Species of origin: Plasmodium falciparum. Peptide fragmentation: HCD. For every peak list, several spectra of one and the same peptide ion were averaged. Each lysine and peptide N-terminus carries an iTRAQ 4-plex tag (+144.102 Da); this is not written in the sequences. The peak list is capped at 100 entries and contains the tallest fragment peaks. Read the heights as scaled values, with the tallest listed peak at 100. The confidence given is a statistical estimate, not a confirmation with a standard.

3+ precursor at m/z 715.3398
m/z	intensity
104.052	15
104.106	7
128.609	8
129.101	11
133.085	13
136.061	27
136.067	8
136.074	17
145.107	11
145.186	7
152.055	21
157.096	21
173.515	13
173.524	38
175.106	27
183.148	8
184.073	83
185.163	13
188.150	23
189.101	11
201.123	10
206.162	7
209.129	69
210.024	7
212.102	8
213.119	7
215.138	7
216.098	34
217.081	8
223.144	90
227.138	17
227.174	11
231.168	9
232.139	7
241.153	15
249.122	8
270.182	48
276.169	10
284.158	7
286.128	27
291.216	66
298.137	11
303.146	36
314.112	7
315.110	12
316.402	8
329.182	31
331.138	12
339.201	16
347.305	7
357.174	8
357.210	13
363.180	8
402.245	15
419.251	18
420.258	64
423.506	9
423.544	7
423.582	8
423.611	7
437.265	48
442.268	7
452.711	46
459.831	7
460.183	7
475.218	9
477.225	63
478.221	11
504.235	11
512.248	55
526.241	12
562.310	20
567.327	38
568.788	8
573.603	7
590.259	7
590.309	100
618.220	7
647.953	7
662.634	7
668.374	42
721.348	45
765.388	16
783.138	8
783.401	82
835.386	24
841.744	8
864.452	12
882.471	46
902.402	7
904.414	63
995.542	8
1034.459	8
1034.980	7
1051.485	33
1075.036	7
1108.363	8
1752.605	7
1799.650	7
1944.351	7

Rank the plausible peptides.
SMNIMNS(ph)FLVDTFEK
Posterior probability: 99%

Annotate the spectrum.
ion	m/z
b4	590.309
y5	783.401
y1	291.216
y2	420.258
b7-H3PO4	904.414
b3	477.225
y6	882.471
b5	721.348
y4	668.374
y3	567.327
b8-H3PO4	1051.485
b6	835.386
a4	562.310
y5-H2O	765.388
y2-H2O	402.245
Imm-M	104.052
y6-H2O	864.452
whole tag	145.107
b3+i	478.221
b2	363.180
y7	995.542
b1	232.139